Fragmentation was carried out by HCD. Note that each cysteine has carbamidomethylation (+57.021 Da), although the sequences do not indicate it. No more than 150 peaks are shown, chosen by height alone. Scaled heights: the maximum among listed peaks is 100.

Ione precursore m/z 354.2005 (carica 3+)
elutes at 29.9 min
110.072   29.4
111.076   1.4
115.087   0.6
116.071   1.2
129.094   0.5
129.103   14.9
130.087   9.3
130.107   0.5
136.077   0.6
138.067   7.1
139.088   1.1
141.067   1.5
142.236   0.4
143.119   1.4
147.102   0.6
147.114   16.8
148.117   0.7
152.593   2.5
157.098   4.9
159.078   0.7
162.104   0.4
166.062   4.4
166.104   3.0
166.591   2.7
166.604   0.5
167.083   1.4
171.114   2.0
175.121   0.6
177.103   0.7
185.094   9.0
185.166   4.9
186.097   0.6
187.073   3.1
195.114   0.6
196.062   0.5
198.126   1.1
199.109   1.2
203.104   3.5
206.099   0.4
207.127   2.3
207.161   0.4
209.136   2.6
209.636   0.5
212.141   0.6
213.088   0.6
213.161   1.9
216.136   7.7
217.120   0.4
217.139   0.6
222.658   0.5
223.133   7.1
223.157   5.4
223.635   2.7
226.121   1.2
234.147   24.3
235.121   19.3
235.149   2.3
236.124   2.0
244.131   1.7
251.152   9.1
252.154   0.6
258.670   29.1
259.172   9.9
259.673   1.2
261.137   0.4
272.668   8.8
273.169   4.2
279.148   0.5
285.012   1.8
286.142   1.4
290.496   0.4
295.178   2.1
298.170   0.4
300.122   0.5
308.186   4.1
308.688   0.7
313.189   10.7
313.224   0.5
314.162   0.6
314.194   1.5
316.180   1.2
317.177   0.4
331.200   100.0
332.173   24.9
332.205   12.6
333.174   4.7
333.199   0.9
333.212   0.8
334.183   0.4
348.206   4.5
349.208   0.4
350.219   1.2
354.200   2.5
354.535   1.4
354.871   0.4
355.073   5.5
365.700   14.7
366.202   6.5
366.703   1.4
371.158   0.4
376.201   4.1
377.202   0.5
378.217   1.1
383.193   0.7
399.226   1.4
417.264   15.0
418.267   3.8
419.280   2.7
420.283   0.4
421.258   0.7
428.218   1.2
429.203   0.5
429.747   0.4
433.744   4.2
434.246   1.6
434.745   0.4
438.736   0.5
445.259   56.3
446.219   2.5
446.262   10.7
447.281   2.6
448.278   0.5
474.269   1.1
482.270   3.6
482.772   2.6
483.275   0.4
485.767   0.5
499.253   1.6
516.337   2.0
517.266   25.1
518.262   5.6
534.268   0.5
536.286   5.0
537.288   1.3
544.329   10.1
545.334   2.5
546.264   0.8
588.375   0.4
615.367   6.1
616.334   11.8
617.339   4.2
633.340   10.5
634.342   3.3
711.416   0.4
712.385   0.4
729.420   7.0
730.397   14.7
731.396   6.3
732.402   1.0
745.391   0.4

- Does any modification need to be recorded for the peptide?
  No, nothing to report.

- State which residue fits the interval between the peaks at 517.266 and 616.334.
  Between the peaks lies a gap of 99.068, matching valine (V), for which the residue mass is 99.068.

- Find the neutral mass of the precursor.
  1059.580 Da [(m/z − 1.00728) × 3].

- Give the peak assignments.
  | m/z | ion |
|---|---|
| 147.114 | y1 +K |
| 234.147 | y2 +S |
| 331.200 | y3 +P |
| 166.104 | y3^2 |
| 517.266 | y5 +AD |
| 616.334 | y6 +V |
| 729.420 | y7 +L |
| 433.744 | y8^2 +H |
| 482.270 | y9^2 +P |
| 195.114 | b2 +PP |
| 332.173 | b3 +H |
| 166.591 | b3^2 |
| 445.259 | b4 +L |
| 223.133 | b4^2 |
| 544.329 | b5 +V |
| 272.668 | b5^2 |
| 615.367 | b6 +A |
| 308.186 | b6^2 |
| 730.397 | b7 +D |
| 365.700 | b7^2 |
| 129.103 | y1-H2O |
| 130.087 | y1-NH3 |
| 216.136 | y2-H2O |
| 217.120 | y2-NH3 |
| 313.189 | y3-H2O |
| 157.098 | y3-H2O^2 |
| 428.218 | y4-H2O |
| 429.203 | y4-NH3 |
| 499.253 | y5-H2O |
| 711.416 | y7-H2O |
| 177.103 | b2-H2O |
| 314.162 | b3-H2O |
| 712.385 | b7-H2O |
| 417.264 | a4 |
| 516.337 | a5 |
| 354.200 | p^3 |
| 143.119 | int(VA-CO) |
| 159.078 | int(AD-CO) |
| 167.083 | int(PS-H2O) |
| 171.114 | int(VA) |
| 185.094 | int(PS) |
| 185.166 | int(LV-CO) |
| 187.073 | int(AD) |
| 207.127 | int(PH-CO) |
| 213.088 | int(DP) |
| 213.161 | int(LV) |
| 223.157 | int(HL-CO) |
| 235.121 | int(PH) |
| 251.152 | int(HL) |
| 286.142 | int(VAD) |
| 300.122 | int(DPS) |
| 348.206 | int(PHL) |
| 350.219 | int(HLV) |
| 371.158 | int(ADPS) |
| 383.193 | int(VADP) |
| 399.226 | int(LVAD) |
| 421.258 | int(HLVA) |
| 633.340 | int(PHLVAD) |
| 110.072 | immonium H |
| 111.076 | immonium H 13C |
| 130.107 | y1-H2O 13C |
| 148.117 | y1 13C |
| 166.604 | y3^2 13C |
| 186.097 | int(PS) 13C |
| 217.139 | y2-H2O 13C |
| 223.635 | b4^2 13C |
| 235.149 | y2 13C |
| 236.124 | int(PH) 13C |
| 252.154 | int(HL) 13C |
| 273.169 | b5^2 13C |
| 308.688 | b6^2 13C |
| 314.194 | y3-H2O 13C |
| 332.205 | y3 13C |
| 333.174 | b3 13C |
| 333.212 | y3 13C2 |
| 349.208 | int(PHL) 13C |
| 354.535 | p^3 13C |
| 354.871 | p^3 13C2 |
| 366.202 | b7^2 13C |
| 366.703 | b7^2 13C2 |
| 418.267 | a4 13C |
| 434.246 | y8^2 13C |
| 434.745 | y8^2 13C2 |
| 446.262 | b4 13C |
| 482.772 | y9^2 13C |
| 483.275 | y9^2 13C2 |
| 545.334 | b5 13C |
| 617.339 | y6 13C |
| 634.342 | int(PHLVAD) 13C |
| 731.396 | b7 13C |
| 732.402 | b7 13C2 |

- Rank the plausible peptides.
  #1 PPHLVADPSK: 99%